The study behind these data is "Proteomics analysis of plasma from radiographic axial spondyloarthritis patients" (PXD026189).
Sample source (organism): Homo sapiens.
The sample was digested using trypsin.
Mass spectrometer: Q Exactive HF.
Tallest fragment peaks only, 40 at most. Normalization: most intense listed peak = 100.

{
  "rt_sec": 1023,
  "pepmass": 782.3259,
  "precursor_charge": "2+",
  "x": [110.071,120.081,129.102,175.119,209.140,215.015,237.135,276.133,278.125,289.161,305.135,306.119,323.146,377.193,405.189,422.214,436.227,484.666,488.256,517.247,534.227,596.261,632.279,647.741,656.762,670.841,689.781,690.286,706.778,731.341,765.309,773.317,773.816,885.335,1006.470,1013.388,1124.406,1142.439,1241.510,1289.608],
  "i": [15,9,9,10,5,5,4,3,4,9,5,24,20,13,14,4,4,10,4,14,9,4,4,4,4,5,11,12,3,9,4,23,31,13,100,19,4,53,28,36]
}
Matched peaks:
mz,ion
1142.439,y9
773.816,prec-NH3 2+
1241.510,y10
306.119,b3-NH3
773.317,prec-H2O 2+
323.146,b3
1013.388,y8
110.071,immonium H
405.189,b4-NH3
885.335,y7
690.286,y11 2+ isotope
689.781,y11 2+
175.119,y1
289.161,y3
120.081,immonium F
534.227,b5-NH3
305.135,b3-H2O
209.140,int HV-CO
422.214,b4
596.261,y5
237.135,int HV
436.227,y4
Ranked matches:
- QGHVEQC(+57.02)EC(+57.02)FGGR [99%]
Mods: carbamidomethylation on C7 and carbamidomethylation on C9
Elemental formula: C62H94N22O22S2
Monoisotopic mass: 1562.6354 Da
Matched intensity: 58%
Source protein: Hepatocyte growth factor activator serine protease (HGFAC, Q04756)
Position in protein: 222-234
Taxon: Homo sapiens
Measured neutral mass: 1562.637 Da